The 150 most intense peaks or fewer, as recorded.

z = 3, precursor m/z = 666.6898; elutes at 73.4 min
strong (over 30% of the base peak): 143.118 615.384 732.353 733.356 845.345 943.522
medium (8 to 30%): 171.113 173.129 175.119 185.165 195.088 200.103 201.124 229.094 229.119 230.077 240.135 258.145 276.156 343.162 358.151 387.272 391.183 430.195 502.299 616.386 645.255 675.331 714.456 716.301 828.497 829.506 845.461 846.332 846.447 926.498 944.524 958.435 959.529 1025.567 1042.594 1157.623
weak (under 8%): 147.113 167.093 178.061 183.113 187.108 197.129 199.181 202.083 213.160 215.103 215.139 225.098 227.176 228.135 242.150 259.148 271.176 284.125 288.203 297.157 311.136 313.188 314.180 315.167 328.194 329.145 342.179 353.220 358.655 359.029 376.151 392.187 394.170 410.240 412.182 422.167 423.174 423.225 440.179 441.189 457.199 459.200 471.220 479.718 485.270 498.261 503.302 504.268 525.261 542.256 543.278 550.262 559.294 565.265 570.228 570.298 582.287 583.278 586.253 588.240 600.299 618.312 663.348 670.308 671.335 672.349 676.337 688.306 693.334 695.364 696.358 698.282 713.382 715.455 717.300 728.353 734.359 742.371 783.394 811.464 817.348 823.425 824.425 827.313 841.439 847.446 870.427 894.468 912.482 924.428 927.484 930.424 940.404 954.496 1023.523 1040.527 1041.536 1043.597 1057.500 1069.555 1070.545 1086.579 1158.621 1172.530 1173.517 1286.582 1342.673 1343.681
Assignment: GISLNDLQAQLLGGNLDEK
Estimated confidence: 0.99
Modified residues: none
Elemental formula: C85H144N24O31
Theoretical neutral mass: 1997.0429 Da
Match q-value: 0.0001
Residues the ladder does not order: G1-I2, L4-N5
Fragment ions:
147.113	y1
276.156	y2
391.183	y3
504.268	y4
618.312	y5
675.331	y6
732.353	y7
423.225	y8++
1086.579	y10
1157.623	y11
171.113	b2
258.145	b3
485.270	b5
600.299	b6
713.382	b7
841.439	b8
912.482	b9
1040.527	b10
1069.555	y10-NH3
240.135	b3-H2O
353.220	b4-H2O
582.287	b6-H2O
583.278	b6-NH3
696.358	b7-NH3
823.425	b8-H2O
824.425	b8-NH3
894.468	b9-H2O
1023.523	b10-NH3
143.118	a2
228.135	int. LGG
229.094	int. GGN
297.157	int. SLN-H2O
313.188	int. LQA
315.167	int. SLN
342.179	int. LGGN
343.162	int. LND
430.195	int. SLND
471.220	int. NDLQ
259.148	b3 13C
392.187	y3 13C
676.337	y6 13C
733.356	y7 13C
734.359	y7 13C2
1041.536	b10 13C
1158.621	y11 13C
Further peaks fit a co-eluting peptide: GHYTEGAELVDNVLDVIR, 3+, precursor 667.34. Ions: y1 175.119, b2 195.088, y2 288.203, b3 358.151, y3 387.272, b4 459.200, y4 502.299, b5 588.240, y5 615.384, y6 714.456, b7 716.301, y7 828.497, b8 845.345, y8 943.522, b9 958.435, y9 1042.594, b10 1057.500, b11 1172.530

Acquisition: The proteins had been digested by trypsin. Fragmentation technique: HCD.